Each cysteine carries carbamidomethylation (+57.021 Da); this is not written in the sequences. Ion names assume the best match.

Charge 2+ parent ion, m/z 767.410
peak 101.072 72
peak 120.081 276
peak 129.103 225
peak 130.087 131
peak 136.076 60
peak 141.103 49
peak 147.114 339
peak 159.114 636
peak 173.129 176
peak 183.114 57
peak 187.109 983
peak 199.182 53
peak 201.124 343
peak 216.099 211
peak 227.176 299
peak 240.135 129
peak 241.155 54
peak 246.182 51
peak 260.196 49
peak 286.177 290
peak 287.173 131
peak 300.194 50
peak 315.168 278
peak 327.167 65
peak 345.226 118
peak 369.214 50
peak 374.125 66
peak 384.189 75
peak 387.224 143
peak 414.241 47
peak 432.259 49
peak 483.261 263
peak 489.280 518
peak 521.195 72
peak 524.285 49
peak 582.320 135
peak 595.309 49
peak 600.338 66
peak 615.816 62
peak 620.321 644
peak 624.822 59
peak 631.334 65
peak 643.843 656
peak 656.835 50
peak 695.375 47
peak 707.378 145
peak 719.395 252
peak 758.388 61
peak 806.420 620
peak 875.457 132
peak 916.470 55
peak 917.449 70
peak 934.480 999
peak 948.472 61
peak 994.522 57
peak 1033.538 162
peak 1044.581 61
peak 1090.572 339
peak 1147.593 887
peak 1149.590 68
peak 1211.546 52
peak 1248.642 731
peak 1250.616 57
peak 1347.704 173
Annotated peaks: 101.072 [Imm-Q] | 159.114 [a2+] | 173.129 [internal VT-CO] | 183.114 [internal VT-H2O] | 187.109 [b2+] | 201.124 [internal VT] | 216.099 [internal QS] | 286.177 [b3+] | 300.194 [internal VVT] | 315.168 [internal VQS] | 345.226 [y3+] | 369.214 [b4-H2O+] | 387.224 [b4+] | 432.259 [y4+] | 483.261 [b6-H2O+] | 489.280 [y5+] | 600.338 [b7+] | 615.816 [y13-H2O++] | 620.321 [y6+] | 624.822 [y13++] | 719.395 [y7+] | 806.420 [y8+] | 916.470 [y9-H2O+] | 917.449 [y9-NH3+] | 934.480 [y9+] | 1090.572 [y11+] | 1147.593 [y12+] | 1248.642 [y13+] | 1347.704 [y14+]
Likeliest peptide: SVVTGGVQSVMGSRLG, 99%
Calculated mass: 1532.7981 Da | Explained intensity: 69% | Backbone bonds with an ion: 11 of 15 | Protein match: Perilipin-3 (PLIN3, O60664) | Protein positions: 167-182 | Observed mass: 1532.805 Da | Order taken from the database: S1-V2, G6-V7, R14-G16

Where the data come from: The sample is from Homo sapiens. Sample details: material: colorectal tissue, microdissected cells (FFPE); clinical group: cancer. Fragmentation technique: HCD.